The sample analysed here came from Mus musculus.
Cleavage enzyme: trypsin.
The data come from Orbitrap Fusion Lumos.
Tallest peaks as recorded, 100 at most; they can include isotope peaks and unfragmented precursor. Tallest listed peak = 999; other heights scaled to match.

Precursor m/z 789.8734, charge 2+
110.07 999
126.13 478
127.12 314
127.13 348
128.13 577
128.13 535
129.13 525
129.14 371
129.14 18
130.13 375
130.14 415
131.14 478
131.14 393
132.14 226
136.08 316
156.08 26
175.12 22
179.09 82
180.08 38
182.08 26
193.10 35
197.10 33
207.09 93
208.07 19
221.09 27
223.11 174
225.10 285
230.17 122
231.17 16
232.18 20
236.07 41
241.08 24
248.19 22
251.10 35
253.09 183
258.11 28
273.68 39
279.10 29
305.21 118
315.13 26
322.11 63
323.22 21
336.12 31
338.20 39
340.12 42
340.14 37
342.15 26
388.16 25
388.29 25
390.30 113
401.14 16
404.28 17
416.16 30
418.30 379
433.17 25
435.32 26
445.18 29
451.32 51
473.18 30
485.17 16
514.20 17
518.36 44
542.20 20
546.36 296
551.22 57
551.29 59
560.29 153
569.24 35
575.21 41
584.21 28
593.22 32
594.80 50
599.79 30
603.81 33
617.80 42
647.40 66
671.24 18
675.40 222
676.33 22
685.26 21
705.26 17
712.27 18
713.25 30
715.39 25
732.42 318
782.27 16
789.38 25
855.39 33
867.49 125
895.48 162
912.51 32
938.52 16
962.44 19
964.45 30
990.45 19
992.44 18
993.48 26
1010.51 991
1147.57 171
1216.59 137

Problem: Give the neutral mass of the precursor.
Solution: 1577.732 Da; that is (m/z − 1.00728) times 2.

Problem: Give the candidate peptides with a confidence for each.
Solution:
  [TMTpro]-LQEGYDHSYY [99%]

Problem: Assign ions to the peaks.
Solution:
H immonium 110.07
reporter 126.13
reporter 127.12
reporter 127.13
reporter 128.13
reporter 128.13
reporter 129.13
reporter 129.14
reporter 129.14
reporter 130.13
reporter 130.14
reporter 131.14
reporter 131.14
reporter 132.14
Y immonium 136.08
y1 182.08
GY-28 internal 193.10
HS-28 internal 197.10
HS-18 internal 207.09
GY internal 221.09
SY-28 internal 223.11
HS internal 225.10
SY internal 251.10
DH internal 253.09
QE internal 258.11
YD internal 279.10
intact tag 305.21
QEG internal 315.13
DHS-18 internal 322.11
GYD internal 336.12
DHS internal 340.12
HSY internal 388.16
a1 390.30
YDH internal 416.16
b1 418.30
GYDH internal 473.18
a2 518.36
b2 546.36
y4-18 551.22
y4 569.24
b8^2 617.80
a3 647.40
b3 675.40
b4-17 715.39
b4 732.42
a5 867.49
b5 895.48
b6-17 993.48
b6 1010.51
b7 1147.57
b8-18 1216.59

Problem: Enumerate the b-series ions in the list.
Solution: b1, b2, b3, b4, b5, b6, b7 and b8.

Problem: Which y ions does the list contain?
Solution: y1 and y4.